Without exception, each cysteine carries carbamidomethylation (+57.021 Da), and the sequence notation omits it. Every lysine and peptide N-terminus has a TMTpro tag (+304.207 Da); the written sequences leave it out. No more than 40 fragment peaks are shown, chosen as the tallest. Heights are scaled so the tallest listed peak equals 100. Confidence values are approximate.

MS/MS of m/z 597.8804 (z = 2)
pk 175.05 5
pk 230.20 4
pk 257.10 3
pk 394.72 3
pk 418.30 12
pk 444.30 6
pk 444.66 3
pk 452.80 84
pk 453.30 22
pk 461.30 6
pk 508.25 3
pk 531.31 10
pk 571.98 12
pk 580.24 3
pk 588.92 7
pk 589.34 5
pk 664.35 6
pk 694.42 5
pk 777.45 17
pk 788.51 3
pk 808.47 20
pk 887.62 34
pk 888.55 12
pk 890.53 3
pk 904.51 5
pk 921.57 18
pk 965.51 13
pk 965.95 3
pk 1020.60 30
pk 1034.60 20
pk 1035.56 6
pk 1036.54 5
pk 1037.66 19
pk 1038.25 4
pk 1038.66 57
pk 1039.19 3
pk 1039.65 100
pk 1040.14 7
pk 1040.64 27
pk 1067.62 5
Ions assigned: 175.05 = y1; 257.10 = y2-NH3; 418.30 = b1; 531.31 = b2; 588.92 = parent-H2O++; 664.35 = y5; 694.42 = b3; 777.45 = y6; 808.47 = b4; 904.51 = b5-NH3; 921.57 = b5; 1020.60 = b6
Peptide matches: {"LLYNLVR": "very strong, 99%"}
Mods: only the fixed ones
Formula: C50[13C]7H96N12[15N]2O13
Bonds covered: 6 of 6
From protein: O-methyltransferase (KY5_7513c, A0A291QLE1)
Location: 67-73
Organism: Streptomyces formicae
Neutral mass: 1193.746 Da

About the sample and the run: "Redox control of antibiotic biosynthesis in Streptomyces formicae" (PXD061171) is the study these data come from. Sample source (organism): Streptomyces formicae. Experimental condition: material: whole-cell biomass; medium: SFM agar; time: 5 days growth. Cleaved with trypsin. Mass spectrometer: Orbitrap Eclipse. Fragmentation method: CID. The fragment scans are low resolution (about ±0.5 m/z).